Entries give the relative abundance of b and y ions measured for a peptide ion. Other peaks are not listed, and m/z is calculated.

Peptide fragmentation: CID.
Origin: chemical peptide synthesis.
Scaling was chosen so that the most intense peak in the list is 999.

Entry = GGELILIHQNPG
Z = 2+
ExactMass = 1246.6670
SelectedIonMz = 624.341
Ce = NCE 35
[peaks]
244.093, int 20 [b3]
287.135, int 30 [y3]
357.177, int 60 [b4]
415.194, int 20 [y4]
417.248, int 10 [b8^2]
470.261, int 120 [b5]
481.277, int 20 [b9^2]
502.798, int 30 [y9^2]
538.298, int 120 [b10^2]
552.253, int 370 [y5]
567.319, int 90 [y10^2]
583.345, int 190 [b6]
586.825, int 300 [b11^2]
595.830, int 80 [y11^2]
665.337, int 170 [y6]
696.429, int 270 [b7]
778.421, int 270 [y7]
833.488, int 70 [b8]
891.505, int 90 [y8]
961.547, int 60 [b9]
1004.589, int 30 [y9]
1075.589, int 999 [b10]

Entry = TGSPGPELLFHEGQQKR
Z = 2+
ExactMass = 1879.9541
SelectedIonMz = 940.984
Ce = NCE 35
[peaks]
431.272, int 20 [y3]
559.331, int 10 [y4]
616.353, int 130 [y5]
739.362, int 10 [b8]
741.397, int 120 [y12^2]
745.395, int 90 [y6]
769.907, int 80 [y13^2]
818.434, int 999 [y14^2]
852.446, int 60 [b9]
853.928, int 20 [b16^2]
861.950, int 140 [y15^2]
882.454, int 180 [y7]
890.460, int 30 [y16^2]
999.515, int 20 [b10]
1029.522, int 210 [y8]
1136.573, int 50 [b11]
1142.607, int 120 [y9]
1255.691, int 70 [y10]
1265.616, int 60 [b12]
1450.696, int 10 [b14]
1481.786, int 20 [y12]
1538.807, int 20 [y13]
1706.850, int 50 [b16]

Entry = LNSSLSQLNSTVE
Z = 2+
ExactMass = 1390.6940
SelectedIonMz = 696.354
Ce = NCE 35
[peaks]
228.134, int 30 [b2]
247.129, int 182 [y2]
315.166, int 61 [b3]
348.177, int 91 [y3]
402.198, int 182 [b4]
435.209, int 242 [y4]
515.282, int 545 [b5]
549.251, int 878 [y5]
602.314, int 333 [b6]
662.336, int 999 [y6]
730.373, int 605 [b7]
790.394, int 272 [y7]
843.457, int 545 [b8]
877.426, int 605 [y8]
957.500, int 393 [b9]
990.510, int 182 [y9]
1044.532, int 182 [b10]
1077.542, int 91 [y10]
1145.580, int 393 [b11]
1164.574, int 61 [y11]
1244.648, int 757 [b12]

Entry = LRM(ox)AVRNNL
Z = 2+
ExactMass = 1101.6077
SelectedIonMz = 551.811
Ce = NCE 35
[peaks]
270.192, int 50 [b2]
343.701, int 10 [y6^2]
360.188, int 10 [y3]
372.221, int 80 [b6^2]
417.228, int 20 [b3]
429.242, int 70 [b7^2]
486.264, int 110 [b8^2]
488.265, int 30 [b4]
495.269, int 999 [y8^2]
516.289, int 60 [y4]
587.333, int 40 [b5]
615.357, int 30 [y5]
686.394, int 40 [y6]
743.435, int 20 [b6]
833.430, int 80 [y7]

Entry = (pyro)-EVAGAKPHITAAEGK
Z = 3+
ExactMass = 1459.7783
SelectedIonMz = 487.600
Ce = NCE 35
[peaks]
147.113, int 20 [y1]
204.134, int 340 [y2]
211.108, int 20 [b2]
282.145, int 160 [b3]
333.177, int 40 [y3]
339.166, int 230 [b4]
345.195, int 80 [y7^2]
386.709, int 659 [b8^2]
404.214, int 100 [y4]
410.203, int 160 [b5]
413.725, int 70 [y8^2]
443.251, int 320 [b9^2]
462.251, int 190 [y9^2]
475.251, int 290 [y5]
493.775, int 80 [b10^2]
526.298, int 230 [y10^2]
529.293, int 190 [b11^2]
538.298, int 20 [b6]
561.817, int 90 [y11^2]
564.812, int 170 [b12^2]
576.299, int 999 [y6]
590.328, int 519 [y12^2]
625.846, int 220 [y13^2]
629.333, int 519 [b13^2]
635.351, int 30 [b7]
657.844, int 100 [b14^2]
675.380, int 20 [y14^2]
689.383, int 300 [y7]
772.410, int 519 [b8]
826.442, int 60 [y8]
885.494, int 30 [b9]
923.495, int 90 [y9]
986.542, int 10 [b10]

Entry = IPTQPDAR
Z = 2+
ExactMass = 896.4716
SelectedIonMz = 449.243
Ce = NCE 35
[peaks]
175.119, int 20 [y1]
211.144, int 60 [b2]
229.622, int 50 [y4^2]
246.156, int 779 [y2]
312.192, int 20 [b3]
344.175, int 40 [y6^2]
392.701, int 999 [y7^2]
440.250, int 360 [b4]
458.236, int 250 [y4]
586.294, int 60 [y5]
652.330, int 569 [b6]
687.342, int 190 [y6]
784.395, int 50 [y7]

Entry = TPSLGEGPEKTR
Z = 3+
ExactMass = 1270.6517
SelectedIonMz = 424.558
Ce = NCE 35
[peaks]
199.108, int 172 [b2]
276.167, int 17 [y2]
315.682, int 34 [y5^2]
344.193, int 482 [y6^2]
399.224, int 69 [b4]
404.262, int 293 [y3]
408.714, int 52 [y7^2]
437.225, int 379 [y8^2]
493.767, int 276 [y9^2]
498.753, int 86 [b10^2]
533.304, int 34 [y4]
537.283, int 999 [y10^2]
549.277, int 17 [b11^2]
585.288, int 276 [b6]
687.378, int 34 [y6]

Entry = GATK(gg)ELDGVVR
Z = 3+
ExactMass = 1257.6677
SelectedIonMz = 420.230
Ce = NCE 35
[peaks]
129.066, int 70 [b2]
175.119, int 60 [y1]
187.132, int 30 [y3^2]
215.642, int 60 [y4^2]
230.114, int 50 [b3]
273.156, int 270 [y5^2]
274.187, int 649 [y2]
301.151, int 30 [b5^2]
329.698, int 280 [y6^2]
357.693, int 260 [b6^2]
373.256, int 180 [y3]
394.219, int 80 [y7^2]
415.206, int 10 [b7^2]
430.277, int 839 [y4]
443.717, int 30 [b8^2]
472.251, int 80 [b4]
493.251, int 170 [b9^2]
515.288, int 200 [y8^2]
542.785, int 20 [b10^2]
545.304, int 839 [y5]
565.812, int 999 [y9^2]
601.294, int 110 [b5]
658.388, int 40 [y6]
714.378, int 70 [b6]
829.405, int 20 [b7]

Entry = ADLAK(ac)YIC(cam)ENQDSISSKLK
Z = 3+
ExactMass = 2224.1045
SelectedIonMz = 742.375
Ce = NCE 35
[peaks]
300.155, int 50 [b3]
352.684, int 50 [b6^2]
371.193, int 40 [b4]
381.740, int 10 [y7^2]
541.298, int 120 [b5]
560.304, int 20 [y10^2]
562.356, int 20 [y5]
624.825, int 30 [y11^2]
674.814, int 20 [b11^2]
704.361, int 230 [b6]
761.383, int 290 [y13^2]
762.472, int 40 [y7]
817.445, int 40 [b7]
842.914, int 999 [y14^2]
877.499, int 10 [y8]
919.417, int 50 [b16^2]
927.967, int 829 [y15^2]
963.485, int 490 [y16^2]
977.476, int 20 [b8]
1020.028, int 170 [y17^2]
1040.007, int 10 [b18^2]
1077.541, int 20 [y18^2]

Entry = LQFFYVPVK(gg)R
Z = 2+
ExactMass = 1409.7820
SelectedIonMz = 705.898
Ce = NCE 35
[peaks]
242.150, int 140 [b2]
389.218, int 140 [b3]
417.257, int 30 [y2]
438.259, int 20 [y6^2]
511.793, int 10 [y7^2]
516.325, int 20 [y3]
536.287, int 60 [b4]
585.327, int 230 [y8^2]
613.378, int 999 [y4]
649.356, int 70 [y9^2]
699.350, int 10 [b5]
712.446, int 240 [y5]
798.419, int 250 [b6]
875.510, int 380 [y6]
994.540, int 10 [b8]
1022.578, int 240 [y7]
1169.647, int 300 [y8]
1236.678, int 30 [b9]